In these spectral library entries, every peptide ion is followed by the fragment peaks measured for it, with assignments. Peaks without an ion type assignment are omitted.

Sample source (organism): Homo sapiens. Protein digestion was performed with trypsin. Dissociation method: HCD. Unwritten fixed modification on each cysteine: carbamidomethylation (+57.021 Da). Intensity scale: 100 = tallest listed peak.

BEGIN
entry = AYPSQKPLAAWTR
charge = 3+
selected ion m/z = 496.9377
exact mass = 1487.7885
#m/z	Height	Annotation
101.071	11	Imm-Q
136.076	95	Imm-Y
157.097	7	internal PS-CO
159.092	6	Imm-W
167.081	5	internal PS-H2O
175.119	22	y1
185.092	7	internal PS
207.113	68	a2
216.098	13	internal SQ
235.107	9	b2
257.161	4	internal QK
295.139	15	internal PSQ-H2O
313.150	8	internal PSQ
418.903	19	y11 3+
441.247	7	internal PSQK
462.245	13	y3
533.284	17	y4
579.324	10	y10 2+
604.320	20	y5
627.850	14	y11 2+
717.408	8	y6
814.456	100	y7
942.551	11	y8
END
Assignment confidence: 0.99

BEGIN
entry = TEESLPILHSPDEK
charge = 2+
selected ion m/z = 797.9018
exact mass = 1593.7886
#m/z	Height	Annotation
129.102	2	y1-H2O
147.113	3	y1
185.092	3	internal SP
199.071	1	internal ES-H2O
203.103	20	a2
211.144	3	internal LP
213.087	3	b2-H2O
217.082	3	internal ES
225.098	1	internal HS
231.098	32	b2
258.146	8	y2-H2O
259.092	3	internal EE
276.156	11	y2
324.228	3	internal LPI
328.113	1	internal EES-H2O
342.129	4	b3-H2O
346.124	2	internal EES
360.141	13	b3
413.204	6	y7 2+
429.162	24	b4-H2O
447.172	18	b4
461.287	3	internal PILH
488.236	13	y4
518.277	8	y9 2+
532.261	8	a5
542.246	12	b5-H2O
548.319	10	internal PILHS
557.257	3	y5-H2O
560.255	5	b5
574.818	3	y10 2+
575.265	17	y5
639.297	1	b6-H2O
682.857	9	y12 2+
694.315	4	y6-H2O
712.327	15	y6
788.897	5	p-H2O 2+
825.410	12	y7
938.496	4	y8
1017.537	9	y9-H2O
1020.543	5	b9
1035.547	100	y9
1089.564	3	b10-H2O
1107.579	2	b10
1148.636	6	y10
1235.664	8	y11
1319.653	5	b12
1346.701	2	y12-H2O
1364.706	7	y12
END
Assignment confidence: 0.99